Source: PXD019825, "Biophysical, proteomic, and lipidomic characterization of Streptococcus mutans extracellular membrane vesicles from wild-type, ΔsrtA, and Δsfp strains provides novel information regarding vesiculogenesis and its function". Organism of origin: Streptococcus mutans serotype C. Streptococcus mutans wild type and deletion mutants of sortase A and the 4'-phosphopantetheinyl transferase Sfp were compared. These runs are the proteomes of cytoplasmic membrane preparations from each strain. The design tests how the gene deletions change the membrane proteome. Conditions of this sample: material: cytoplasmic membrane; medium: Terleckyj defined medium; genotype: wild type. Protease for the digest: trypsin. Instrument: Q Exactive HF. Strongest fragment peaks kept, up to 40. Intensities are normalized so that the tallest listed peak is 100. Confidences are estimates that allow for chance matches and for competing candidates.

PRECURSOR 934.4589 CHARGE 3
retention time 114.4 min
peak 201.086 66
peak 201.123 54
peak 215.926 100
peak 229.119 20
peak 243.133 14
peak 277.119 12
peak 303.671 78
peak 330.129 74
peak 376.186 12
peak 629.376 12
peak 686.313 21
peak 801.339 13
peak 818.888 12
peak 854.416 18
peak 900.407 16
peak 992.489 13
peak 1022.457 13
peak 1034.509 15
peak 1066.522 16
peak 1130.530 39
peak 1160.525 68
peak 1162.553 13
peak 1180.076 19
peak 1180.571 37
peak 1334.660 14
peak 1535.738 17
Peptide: AEEIVEFLYATSNGDKEEFAQALAR, probability 0.90
Chemical formula: C124H189N31O43
Theoretical neutral mass: 2800.3556 Da
Precursor error: -0.2 ppm
Matched intensity: 44%
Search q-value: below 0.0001
Protein match: Cof-type HAD-IIB family hydrolase (IGS65_009300, A0AAX1K2T0)
Residues: 333-357
Protein's organism: Streptococcus mutans
Residues the ladder does not order: A1-E2, E6-F7, L8-Y9, S12-N13, G14-K16, E17-F19, A20-R25
Interpreted peaks: 629.376 is y6; 1034.509 is y9; 1334.660 is y12; 1535.738 is y14; 818.888 is y15^2; 854.416 is y16^2; 992.489 is y18^2; 1130.530 is y20^2; 1180.076 is y21^2; 201.086 is b2; 330.129 is b3; 376.186 is int(VEF); 1180.571 is y21^2 M+1